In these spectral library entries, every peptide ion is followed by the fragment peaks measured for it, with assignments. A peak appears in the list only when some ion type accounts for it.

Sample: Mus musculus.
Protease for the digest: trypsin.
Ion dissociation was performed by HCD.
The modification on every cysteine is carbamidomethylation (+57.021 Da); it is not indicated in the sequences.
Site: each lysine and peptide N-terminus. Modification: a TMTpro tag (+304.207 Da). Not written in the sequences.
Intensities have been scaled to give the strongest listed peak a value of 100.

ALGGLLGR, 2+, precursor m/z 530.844
-----
157.108, 6 y1-H2O+
158.092, 27 y1-NH3+
175.119, 61 y1+
215.114, 34 y2-NH3+
228.135, 8 internal LGG
232.141, 9 y2+
305.215, 7 cleaved tag
328.198, 21 y3-NH3+
345.224, 6 y3+
348.257, 7 a1+
376.252, 36 b1+
489.336, 15 b2+
515.331, 6 y5+
521.839, 22 prec-H2O++
546.359, 8 b3+
572.352, 25 y6+
603.379, 44 b4+
685.436, 38 y7+
688.468, 18 a5+
716.463, 100 b5+
829.554, 41 b6+
886.573, 28 b7+
-----
Match confidence: 99%